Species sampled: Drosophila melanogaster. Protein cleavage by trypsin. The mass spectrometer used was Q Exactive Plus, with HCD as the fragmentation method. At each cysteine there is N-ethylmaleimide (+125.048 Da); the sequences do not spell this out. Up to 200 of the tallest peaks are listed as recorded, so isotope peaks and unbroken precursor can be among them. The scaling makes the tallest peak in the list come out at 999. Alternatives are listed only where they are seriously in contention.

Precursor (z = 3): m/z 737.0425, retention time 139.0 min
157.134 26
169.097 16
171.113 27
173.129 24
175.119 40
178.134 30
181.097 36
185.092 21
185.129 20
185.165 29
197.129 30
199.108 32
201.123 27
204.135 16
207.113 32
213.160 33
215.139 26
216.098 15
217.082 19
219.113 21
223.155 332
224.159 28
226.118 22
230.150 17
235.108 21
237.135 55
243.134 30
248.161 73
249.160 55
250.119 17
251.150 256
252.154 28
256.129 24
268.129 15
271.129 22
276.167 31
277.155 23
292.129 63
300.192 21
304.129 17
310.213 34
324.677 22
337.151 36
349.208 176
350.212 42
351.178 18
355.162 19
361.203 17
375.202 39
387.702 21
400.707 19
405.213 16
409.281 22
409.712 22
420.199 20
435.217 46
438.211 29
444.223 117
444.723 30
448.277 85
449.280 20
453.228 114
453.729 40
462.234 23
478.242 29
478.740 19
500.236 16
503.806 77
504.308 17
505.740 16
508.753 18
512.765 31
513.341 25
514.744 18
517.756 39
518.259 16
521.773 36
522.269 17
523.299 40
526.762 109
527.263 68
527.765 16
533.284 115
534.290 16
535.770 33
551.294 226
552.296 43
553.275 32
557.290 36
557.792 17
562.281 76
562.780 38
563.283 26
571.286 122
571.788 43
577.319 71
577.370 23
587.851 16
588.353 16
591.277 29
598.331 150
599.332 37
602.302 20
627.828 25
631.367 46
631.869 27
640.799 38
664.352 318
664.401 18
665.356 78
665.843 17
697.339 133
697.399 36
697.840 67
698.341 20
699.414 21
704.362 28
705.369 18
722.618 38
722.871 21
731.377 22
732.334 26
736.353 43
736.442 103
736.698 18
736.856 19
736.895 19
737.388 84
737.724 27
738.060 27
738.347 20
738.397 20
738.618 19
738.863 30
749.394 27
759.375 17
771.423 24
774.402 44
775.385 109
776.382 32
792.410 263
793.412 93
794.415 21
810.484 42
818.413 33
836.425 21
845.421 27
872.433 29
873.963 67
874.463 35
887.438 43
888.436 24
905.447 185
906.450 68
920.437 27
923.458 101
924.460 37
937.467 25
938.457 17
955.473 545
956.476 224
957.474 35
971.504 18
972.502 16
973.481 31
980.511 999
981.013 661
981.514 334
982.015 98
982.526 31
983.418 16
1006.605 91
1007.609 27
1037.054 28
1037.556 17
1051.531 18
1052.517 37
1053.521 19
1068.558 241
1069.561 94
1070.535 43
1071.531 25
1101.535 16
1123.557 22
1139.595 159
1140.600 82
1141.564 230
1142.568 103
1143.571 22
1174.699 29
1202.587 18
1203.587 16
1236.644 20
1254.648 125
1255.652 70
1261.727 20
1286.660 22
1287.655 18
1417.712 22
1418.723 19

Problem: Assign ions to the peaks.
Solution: [(157.134, "int(AL-CO)"), (171.113, "int(PT-CO)"), (173.129, "int(SL-CO)"), (181.097, "int(PT-H2O)"), (185.129, "int(AL)"), (199.108, "int(PT)"), (201.123, "int(SL)"), (207.113, "int(SF-CO)"), (216.098, "int(QS)"), (217.082, "int(SE)"), (219.113, "int(FA)"), (230.150, "y2-H2O"), (235.108, "int(SF)"), (237.135, "b2"), (248.161, "y2"), (249.160, "int(LY-CO)"), (277.155, "int(LY)"), (292.129, "int(YQ)"), (324.677, "b6++"), (349.208, "y3"), (350.212, "y3 iso1"), (351.178, "b3"), (375.202, "b7++"), (387.702, "y7-H2O++"), (405.213, "int(LYQ)"), (409.712, "b8-H2O++"), (420.199, "b4-H2O"), (438.211, "b4"), (448.277, "y4"), (449.280, "y4 iso1"), (453.228, "b9-H2O++"), (453.729, "b9-H2O++ iso1"), (462.234, "b9++"), (478.242, "y8++"), (478.740, "y8++ iso1"), (523.299, "a5"), (526.762, "b10-H2O++"), (527.263, "b10-H2O++ iso1"), (527.765, "b10-H2O++ iso2"), (533.284, "b5-H2O"), (534.290, "b5-H2O iso1"), (535.770, "b10++"), (551.294, "b5"), (552.296, "b5 iso1"), (562.281, "b11-H2O++"), (562.780, "b11-H2O++ iso1"), (563.283, "b11-H2O++ iso2"), (571.286, "b11++"), (571.788, "b11++ iso1"), (577.319, "y5"), (591.277, "int(PTSSFA)"), (627.828, "b12++"), (664.352, "y6"), (665.356, "y6 iso1"), (749.394, "b7"), (774.402, "y7-H2O"), (775.385, "y7-NH3"), (776.382, "y7-NH3 iso1"), (792.410, "y7"), (793.412, "y7 iso1"), (794.415, "y7 iso2"), (818.413, "b8-H2O"), (836.425, "b8"), (905.447, "b9-H2O"), (906.450, "b9-H2O iso1"), (923.458, "b9"), (924.460, "b9 iso1"), (937.467, "y8-H2O"), (955.473, "y8"), (956.476, "y8 iso1"), (957.474, "y8 iso2"), (1051.531, "y9-NH3"), (1052.517, "b10-H2O"), (1053.521, "b10-H2O iso1"), (1068.558, "y9"), (1069.561, "y9 iso1"), (1070.535, "b10"), (1071.531, "b10 iso1"), (1123.557, "b11-H2O"), (1139.595, "y10"), (1140.600, "y10 iso1"), (1141.564, "b11"), (1142.568, "b11 iso1"), (1143.571, "b11 iso2"), (1236.644, "b12-H2O"), (1254.648, "b12"), (1255.652, "b12 iso1"), (1286.660, "y11"), (1287.655, "y11 iso1"), (1417.712, "b13"), (1418.723, "b13 iso1")]

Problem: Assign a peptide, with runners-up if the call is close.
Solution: {"VHNSLPTSSFALYQSEVTTK": "firm, 99%"}

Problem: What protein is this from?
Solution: Nuclear pore membrane glycoprotein 210 (Gp210, A1Z6H7), residues 702 to 721.

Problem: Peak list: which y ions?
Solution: y2, y3, y4, y5, y6, y7, y8, y9, y10 and y11.